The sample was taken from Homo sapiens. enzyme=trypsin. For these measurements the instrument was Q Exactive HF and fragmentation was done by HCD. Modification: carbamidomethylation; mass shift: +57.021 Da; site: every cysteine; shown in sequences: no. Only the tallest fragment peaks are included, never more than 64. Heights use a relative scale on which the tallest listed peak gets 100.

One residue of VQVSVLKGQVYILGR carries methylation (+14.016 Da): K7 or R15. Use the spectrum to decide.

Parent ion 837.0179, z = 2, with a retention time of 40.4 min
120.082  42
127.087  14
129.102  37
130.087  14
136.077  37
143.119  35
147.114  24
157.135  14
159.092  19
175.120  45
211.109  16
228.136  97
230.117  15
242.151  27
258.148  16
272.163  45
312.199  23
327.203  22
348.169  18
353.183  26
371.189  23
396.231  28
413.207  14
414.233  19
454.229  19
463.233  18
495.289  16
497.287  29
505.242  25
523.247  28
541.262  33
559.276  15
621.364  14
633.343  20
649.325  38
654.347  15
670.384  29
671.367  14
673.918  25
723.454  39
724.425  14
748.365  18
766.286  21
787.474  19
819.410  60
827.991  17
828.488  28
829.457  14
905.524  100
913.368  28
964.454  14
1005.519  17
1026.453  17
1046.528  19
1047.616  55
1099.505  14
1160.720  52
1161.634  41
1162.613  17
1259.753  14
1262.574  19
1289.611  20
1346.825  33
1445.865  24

K7 is the site: VQVSVLK(+14.02)GQVYILGR. A modification at K7 accounts for y1 at 175.120, y5 at 621.364 and y8 at 905.524, whereas one at R15 does not.

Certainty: 0.90
Annotated peaks: 175.12 (y1); 621.36 (y5); 905.52 (y8); 1047.62 (y9); 1160.72 (y10); 1346.83 (y12); 673.92 (y12(2+)); 1445.87 (y13); 723.45 (y13(2+)); 787.47 (y14(2+)); 228.14 (b2); 327.20 (b3); 414.23 (b4); 211.11 (b2-NH3); 396.23 (b4-H2O); 495.29 (b5-H2O); 827.99 (p-H2O(2+)); 828.49 (p-NH3(2+)); 136.08 (immonium Y)